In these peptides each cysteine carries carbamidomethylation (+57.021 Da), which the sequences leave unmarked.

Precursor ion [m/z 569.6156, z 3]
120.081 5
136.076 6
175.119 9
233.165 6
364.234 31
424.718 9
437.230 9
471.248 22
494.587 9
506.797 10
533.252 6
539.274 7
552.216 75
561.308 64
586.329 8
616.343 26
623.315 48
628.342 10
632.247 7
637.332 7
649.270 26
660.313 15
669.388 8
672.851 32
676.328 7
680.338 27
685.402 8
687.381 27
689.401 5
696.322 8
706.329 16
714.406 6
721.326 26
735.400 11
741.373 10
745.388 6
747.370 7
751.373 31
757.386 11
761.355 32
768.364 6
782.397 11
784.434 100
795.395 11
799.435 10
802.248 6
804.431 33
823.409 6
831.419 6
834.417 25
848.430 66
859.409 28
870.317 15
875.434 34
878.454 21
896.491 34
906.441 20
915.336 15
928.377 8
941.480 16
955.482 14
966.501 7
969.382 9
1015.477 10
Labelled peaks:
175.119: y1
623.315: y5
680.338: y6
751.373: y7
848.430: y8
424.718: y8^2+
552.216: b5
649.270: b6
859.409: b8
616.343: y6-CH4SO
687.381: y7-CH4SO
784.434: y8-CH4SO
632.247: b6-NH3
Assignment: DHQGNPPLPAGLTM[+15.9949]SR
Match probability: 0.90
Molecular formula: C71H115N23O24S | Calculated monoisotopic mass: 1705.8206 Da | From protein: Eukaryotic translation initiation factor 3 subunit E (BN1205_020770, B6KDN0) | Species: Toxoplasma gondii | Neutral mass: 1705.825 Da

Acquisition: Species listed for the study: Homo sapiens and Toxoplasma gondii RH. Proteolysis was carried out with trypsin. Instrument: Q Exactive HF.